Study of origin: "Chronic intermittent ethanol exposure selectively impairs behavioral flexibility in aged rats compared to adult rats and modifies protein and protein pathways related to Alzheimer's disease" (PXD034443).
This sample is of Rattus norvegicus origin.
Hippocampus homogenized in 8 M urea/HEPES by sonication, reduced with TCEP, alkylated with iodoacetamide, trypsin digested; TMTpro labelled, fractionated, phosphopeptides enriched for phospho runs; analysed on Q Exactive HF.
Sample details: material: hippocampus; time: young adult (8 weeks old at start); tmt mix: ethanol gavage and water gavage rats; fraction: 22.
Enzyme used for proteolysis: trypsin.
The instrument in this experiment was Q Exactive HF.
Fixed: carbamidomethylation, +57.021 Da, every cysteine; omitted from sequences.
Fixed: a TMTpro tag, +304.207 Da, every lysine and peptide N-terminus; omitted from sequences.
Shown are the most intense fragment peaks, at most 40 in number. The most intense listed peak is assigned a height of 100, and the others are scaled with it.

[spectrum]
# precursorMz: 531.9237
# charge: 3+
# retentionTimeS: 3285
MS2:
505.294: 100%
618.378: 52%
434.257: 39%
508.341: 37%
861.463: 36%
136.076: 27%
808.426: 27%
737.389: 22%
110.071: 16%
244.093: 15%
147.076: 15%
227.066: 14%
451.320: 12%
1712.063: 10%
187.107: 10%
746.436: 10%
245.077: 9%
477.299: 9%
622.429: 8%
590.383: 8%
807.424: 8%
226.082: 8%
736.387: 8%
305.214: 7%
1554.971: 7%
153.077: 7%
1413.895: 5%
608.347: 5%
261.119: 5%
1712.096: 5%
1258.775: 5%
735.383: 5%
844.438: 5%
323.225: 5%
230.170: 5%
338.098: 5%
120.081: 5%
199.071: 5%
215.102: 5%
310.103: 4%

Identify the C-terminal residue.
Glutamine (Q).

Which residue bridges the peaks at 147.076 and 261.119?
Observed 114.043, residue mass 114.043, matched to asparagine (N).

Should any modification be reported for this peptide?
No reportable modification.

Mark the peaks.
* 147.076 = y1 +Q
* 261.119 = y2 +N
* 434.257 = b1 +E
* 505.294 = b2 +A
* 618.378 = b3 +L
* 746.436 = b4 +Q
* 861.463 = b5 +D
* 244.093 = y2-NH3
* 844.438 = b5-NH3
* 477.299 = a2
* 590.383 = a3
* 187.107 = DV-CO internal
* 215.102 = DV internal
* 227.066 = ED-H2O internal
* 245.077 = ED internal
* 305.214 = tag ion

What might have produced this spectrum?
EALQDVEDENQ (very strong)

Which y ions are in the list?
y1 and y2.

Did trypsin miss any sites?
No missed sites.

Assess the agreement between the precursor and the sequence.
The m/z should be 531.9236 in theory, so the error is +0.1 ppm.

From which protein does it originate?
14-3-3 protein epsilon (Ywhae, P62260), residues 245 to 255.